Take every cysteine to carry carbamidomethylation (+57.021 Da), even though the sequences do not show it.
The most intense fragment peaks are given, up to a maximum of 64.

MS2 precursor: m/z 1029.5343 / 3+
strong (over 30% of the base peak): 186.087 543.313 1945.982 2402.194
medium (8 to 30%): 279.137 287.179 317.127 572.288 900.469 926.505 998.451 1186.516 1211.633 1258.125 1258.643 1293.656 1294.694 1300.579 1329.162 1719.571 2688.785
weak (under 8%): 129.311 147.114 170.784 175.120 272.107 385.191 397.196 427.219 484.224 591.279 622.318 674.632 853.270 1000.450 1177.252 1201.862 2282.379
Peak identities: y1 147.114, b2 186.087, b3 317.127, PTLD internal 427.219, b5-NH3 484.224, y5 543.313, b6 572.288, y8 900.469, y11 1211.633, y24(2+) 1293.656, y22 2402.194
First choice: ANMIAAISVQRPGTQSSYPTLDELPAEVK, probability 0.90
PTMs: none
Molecular formula: C134H220N36O45S
Precursor error: +1.8 ppm
Explained intensity: 52%
Source protein: Ribokinase (Tb11.03.0090, Q387E8)
Position in protein: 301-329
Organism: Trypanosoma brucei

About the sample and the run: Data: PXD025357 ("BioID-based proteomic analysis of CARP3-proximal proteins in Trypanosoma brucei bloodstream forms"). This sample is of Trypanosoma brucei origin. Sample details: material: cells; time: bloodstream form. Proteolysis was carried out with trypsin. Data were collected on Q Exactive. The software merged each recognised isotope cluster into one peak at charge 1.